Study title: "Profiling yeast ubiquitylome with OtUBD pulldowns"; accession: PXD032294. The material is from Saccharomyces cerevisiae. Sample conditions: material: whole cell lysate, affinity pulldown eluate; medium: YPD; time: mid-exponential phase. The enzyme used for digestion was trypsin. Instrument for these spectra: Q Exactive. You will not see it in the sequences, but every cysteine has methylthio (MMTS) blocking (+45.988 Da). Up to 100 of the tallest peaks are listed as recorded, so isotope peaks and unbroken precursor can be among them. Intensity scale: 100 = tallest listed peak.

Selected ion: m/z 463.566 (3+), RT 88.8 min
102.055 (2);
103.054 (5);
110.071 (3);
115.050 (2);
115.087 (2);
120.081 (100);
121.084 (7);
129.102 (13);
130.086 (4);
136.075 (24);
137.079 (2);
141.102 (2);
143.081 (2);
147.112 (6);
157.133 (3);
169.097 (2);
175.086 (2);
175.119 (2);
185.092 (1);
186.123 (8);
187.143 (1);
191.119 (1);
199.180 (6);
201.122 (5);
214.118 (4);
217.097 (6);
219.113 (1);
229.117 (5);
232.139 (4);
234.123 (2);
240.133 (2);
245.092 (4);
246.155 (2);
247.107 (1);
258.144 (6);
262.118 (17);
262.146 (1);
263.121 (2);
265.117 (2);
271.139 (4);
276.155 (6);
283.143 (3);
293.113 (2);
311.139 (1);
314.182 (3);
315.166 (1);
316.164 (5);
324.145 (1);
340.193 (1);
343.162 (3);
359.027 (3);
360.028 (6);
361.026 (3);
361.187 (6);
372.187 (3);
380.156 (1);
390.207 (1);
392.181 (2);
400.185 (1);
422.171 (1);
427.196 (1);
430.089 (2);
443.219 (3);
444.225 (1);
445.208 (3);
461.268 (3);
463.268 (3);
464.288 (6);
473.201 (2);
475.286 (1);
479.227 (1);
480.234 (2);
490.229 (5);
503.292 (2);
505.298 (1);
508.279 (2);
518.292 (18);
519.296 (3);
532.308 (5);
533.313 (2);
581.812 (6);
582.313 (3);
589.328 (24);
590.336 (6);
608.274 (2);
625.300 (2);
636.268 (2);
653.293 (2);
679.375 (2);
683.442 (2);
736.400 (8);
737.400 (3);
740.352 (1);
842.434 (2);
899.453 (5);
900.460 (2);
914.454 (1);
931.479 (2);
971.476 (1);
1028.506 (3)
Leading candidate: FNVEYFAK[+114.0429]EK
Assignment confidence: 0.90
Competing matches: none in contention
Modified residues: a diglycine remnant of ubiquitin on K8; Monoisotopic mass: 1387.6772 Da; Backbone bonds with an ion: 8 of 9; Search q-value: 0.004; Measured neutral mass: 1387.676 Da; Residues the ladder does not order: F1-N2
Fragment assignments: 147.112 -> y(1) +K, 276.155 -> y(2) +E, 518.292 -> y(3) +K[+114.0429], 589.328 -> y(4) +A, 736.400 -> y(5) +F, 899.453 -> y(6) +Y, 1028.506 -> y(7) +E, 262.118 -> b(2) +FN, 361.187 -> b(3) +V, 490.229 -> b(4) +E, 653.293 -> b(5) +Y, 129.102 -> y(1)-H2O, 130.086 -> y(1)-NH3, 258.144 -> y(2)-H2O, 245.092 -> b(2)-NH3, 473.201 -> b(4)-NH3, 636.268 -> b(5)-NH3, 234.123 -> a(2), 625.300 -> a(5), 186.123 -> int NV-CO, 191.119 -> int FA-CO, 201.122 -> int VE-CO, 214.118 -> int NV, 219.113 -> int FA, 229.117 -> int VE, 265.117 -> int EY-CO, 283.143 -> int YF-CO, 293.113 -> int EY, 311.139 -> int YF, 314.182 -> int AK[+114.0429], 343.162 -> int NVE, 372.187 -> int K[+114.0429]E, 392.181 -> int VEY, 102.055 -> immonium E, 120.081 -> immonium F, 136.075 -> immonium Y, 121.084 -> immonium F isotope, 137.079 -> immonium Y isotope, 263.121 -> b(2) isotope, 519.296 -> y(3) isotope, 590.336 -> y(4) isotope, 737.400 -> y(5) isotope, 900.460 -> y(6) isotope